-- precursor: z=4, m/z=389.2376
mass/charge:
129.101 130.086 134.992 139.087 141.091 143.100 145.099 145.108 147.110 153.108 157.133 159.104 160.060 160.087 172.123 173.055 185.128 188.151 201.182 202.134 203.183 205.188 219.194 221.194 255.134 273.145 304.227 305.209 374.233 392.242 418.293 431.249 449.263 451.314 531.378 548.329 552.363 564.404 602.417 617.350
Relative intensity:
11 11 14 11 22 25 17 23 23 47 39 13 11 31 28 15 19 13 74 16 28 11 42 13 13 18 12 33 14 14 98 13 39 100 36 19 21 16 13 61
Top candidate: [+304.2054]-IIALDGDTK[+304.2054] (confidence 99%)
Modifications: an iTRAQ 8-plex tag on the N-terminus and an iTRAQ 8-plex tag on K9
Elemental formula: C55[13C]14H120N16[15N]2O21
Explained intensity: 28%
Neutral mass: 1552.921 Da
Marked peaks:
y1 +K[+304.2054] 451.31
y2 +T 552.36
b1 +[+304.2054]-I 418.29
b2 +I 531.38
b3 +A 602.42
cleaved tag 305.21

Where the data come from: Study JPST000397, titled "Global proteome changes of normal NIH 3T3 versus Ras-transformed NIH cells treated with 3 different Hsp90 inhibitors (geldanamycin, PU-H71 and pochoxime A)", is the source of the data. The origin of the sample is Mus musculus. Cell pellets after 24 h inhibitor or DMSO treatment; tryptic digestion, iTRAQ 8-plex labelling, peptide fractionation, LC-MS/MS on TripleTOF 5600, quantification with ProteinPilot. Experimental condition: material: cultured fibroblast cells; time: 24 h treatment; medium: DMEM with 10% fetal bovine serum; mixed in run: normal NIH-3T3 and Ras-transformed NIH-3T3 cells treated with vehicle (DMSO), geldanamycin, PU-H71 or pochoxime A. Digestion: trypsin. Recorded on TripleTOF 5600.